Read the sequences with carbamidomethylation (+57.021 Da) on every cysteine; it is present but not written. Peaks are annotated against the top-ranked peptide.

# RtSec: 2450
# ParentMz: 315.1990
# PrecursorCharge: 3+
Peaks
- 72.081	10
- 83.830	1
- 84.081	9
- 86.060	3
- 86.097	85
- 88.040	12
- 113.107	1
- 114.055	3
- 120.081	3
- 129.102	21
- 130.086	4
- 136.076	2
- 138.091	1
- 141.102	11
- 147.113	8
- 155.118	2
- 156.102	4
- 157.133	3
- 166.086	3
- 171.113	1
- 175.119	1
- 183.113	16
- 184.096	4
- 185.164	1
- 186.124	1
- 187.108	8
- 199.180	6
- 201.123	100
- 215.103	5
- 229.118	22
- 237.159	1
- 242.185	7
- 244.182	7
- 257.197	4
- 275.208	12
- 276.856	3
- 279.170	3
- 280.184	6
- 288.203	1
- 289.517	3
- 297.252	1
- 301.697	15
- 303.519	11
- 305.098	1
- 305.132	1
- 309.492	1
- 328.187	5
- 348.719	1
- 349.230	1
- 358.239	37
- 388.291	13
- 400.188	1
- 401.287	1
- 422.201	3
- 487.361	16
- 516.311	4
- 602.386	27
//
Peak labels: 72.08 -> immonium V; 84.08 -> immonium K-NH3; 86.10 -> immonium L/I; 88.04 -> a1; 129.10 -> y1-H2O; 130.09 -> y1-NH3; 147.11 -> y1; 187.11 -> int(DV-CO); 201.12 -> a2; 215.10 -> int(DV); 229.12 -> b2; 242.19 -> int(IK); 244.18 -> y4++; 257.20 -> y2-H2O; 275.21 -> y2; 276.86 -> y7+++; 301.70 -> y5++; 328.19 -> int(LDV); 349.23 -> y6-H2O++; 358.24 -> y6++; 388.29 -> y3; 487.36 -> y4; 602.39 -> y5
Proposed peptide: DLLDVIKK
Confidence: 0.99
Calculated mass: 942.5750 Da
Backbone bonds with an ion: 7 of 7
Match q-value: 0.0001
Protein's organism: Psylliodes chrysocephalus
Stretches of unproven order: none

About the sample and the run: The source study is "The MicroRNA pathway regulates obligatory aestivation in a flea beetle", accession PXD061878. Species sampled: Psylliodes chrysocephalus. The study asks whether the microRNA pathway regulates obligatory summer dormancy (aestivation) in the cabbage stem flea beetle. Female adults fed dsRNA against Dicer-1 and Drosha, or control dsRNA against GFP, were sampled before aestivation (5 days) and during aestivation (15 days), with controls also at 30 days. Whole-body proteomes were compared by label-free quantification. Experimental condition: material: whole body, adult females (pool of 4). The digest was prepared with trypsin. Acquisition: HCD on Q Exactive.